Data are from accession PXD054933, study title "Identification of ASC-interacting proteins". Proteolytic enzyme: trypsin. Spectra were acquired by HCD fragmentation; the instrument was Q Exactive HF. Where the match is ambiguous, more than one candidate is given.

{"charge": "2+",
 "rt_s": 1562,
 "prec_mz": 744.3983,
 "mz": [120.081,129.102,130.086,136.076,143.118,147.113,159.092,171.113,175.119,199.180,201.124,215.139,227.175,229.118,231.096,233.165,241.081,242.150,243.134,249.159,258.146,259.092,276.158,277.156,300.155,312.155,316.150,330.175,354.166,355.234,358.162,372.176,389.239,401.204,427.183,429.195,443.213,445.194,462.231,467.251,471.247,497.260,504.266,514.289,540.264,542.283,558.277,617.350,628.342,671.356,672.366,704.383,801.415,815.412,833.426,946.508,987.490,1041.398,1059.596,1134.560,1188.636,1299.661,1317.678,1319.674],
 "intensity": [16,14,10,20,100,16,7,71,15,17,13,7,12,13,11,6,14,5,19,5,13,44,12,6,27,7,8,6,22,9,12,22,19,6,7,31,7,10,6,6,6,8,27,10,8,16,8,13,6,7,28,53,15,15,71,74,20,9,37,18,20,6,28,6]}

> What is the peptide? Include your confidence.
AVEELLESLDLEK
Confidence: 99%
Next best: none

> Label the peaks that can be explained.
  129.102 y1-H2O
  130.086 y1-NH3
  143.118 a2
  147.113 y1
  171.113 b2
  199.180 LL-CO internal
  201.124 SL internal
  215.139 EL-CO internal
  227.175 LL internal
  229.118 VE internal
  231.096 EE-CO internal
  241.081 EE-H2O internal
  243.134 EL internal
  258.146 y2-H2O
  259.092 EE internal
  276.158 y2
  300.155 b3
  316.150 SLD internal
  354.166 EEL-H2O internal
  358.162 VEE internal
  372.176 EEL internal
  389.239 y3
  401.204 a4
  429.195 b4
  445.194 ESLD internal
  471.247 VEEL internal
  504.266 y4
  514.289 a5
  542.283 b5
  617.350 y5
  704.383 y6
  815.412 y7-H2O
  833.426 y7
  946.508 y8
  1059.596 y9
  1188.636 y10
  1299.661 y11-H2O
  1317.678 y11

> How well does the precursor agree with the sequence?
Calculated m/z 744.3956 implies an error of +3.6 ppm.

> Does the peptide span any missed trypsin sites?
No site was missed.

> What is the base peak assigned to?
Identity of m/z 143.118: a2 - the first 2 residues (AV), charge 1+, minus CO.